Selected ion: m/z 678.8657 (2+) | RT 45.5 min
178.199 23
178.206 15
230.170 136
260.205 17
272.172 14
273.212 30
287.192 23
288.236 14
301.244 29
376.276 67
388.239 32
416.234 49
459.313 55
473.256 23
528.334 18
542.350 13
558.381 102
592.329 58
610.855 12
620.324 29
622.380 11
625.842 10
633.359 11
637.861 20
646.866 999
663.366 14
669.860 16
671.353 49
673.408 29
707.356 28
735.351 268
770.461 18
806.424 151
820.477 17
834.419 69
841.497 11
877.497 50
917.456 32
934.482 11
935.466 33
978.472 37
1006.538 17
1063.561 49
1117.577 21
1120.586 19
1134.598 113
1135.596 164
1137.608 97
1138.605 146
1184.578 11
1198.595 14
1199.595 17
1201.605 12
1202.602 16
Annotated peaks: 230.170 intact tag, 287.192 b1, 376.276 y1, 388.239 a2, 416.234 b2, 459.313 y2-CH4SO, 473.256 b3, 558.381 y3-CH4SO, 592.329 a4, 620.324 b4, 622.380 y3, 646.866 prec-CH4SO++, 669.860 prec-H2O++, 673.408 y4-CH4SO, 707.356 a5, 735.351 b5, 806.424 a6, 820.477 y5-CH4SO, 834.419 b6, 877.497 y6-CH4SO, 917.456 b7-CH4SO, 1006.538 y7-CH4SO
Peptide call: [+229.1629]-GEGFDVM[+15.9949]K[+229.1629], near certain
Mods: a TMT 6/10/11-plex tag on the N-terminus, oxidation on M7 and a TMT 6/10/11-plex tag on K8; Molecular formula: C54[13C]8H99N11[15N]2O18S; Theoretical neutral mass: 1355.7161 Da; Explained intensity: 68%; Bond coverage: 7 of 7; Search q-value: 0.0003; Protein match: Developmentally-regulated GTP-binding protein 2 (Drg2, Q9QXB9); Organism: Mus musculus; Neutral mass: 1355.717 Da; Order not fixed by the main ion series: none

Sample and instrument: The specimen is from Mus musculus. Sample conditions: run type: fraction series; material: liver; genotype: Hlcs floxed; time: 24 h fasted; tmt mix: eGFP-injected control and iCre-injected Hlcs liver knockout; fraction: 14. The digest was prepared with trypsin. Fragment spectra were generated by HCD and measured on Orbitrap Fusion Lumos.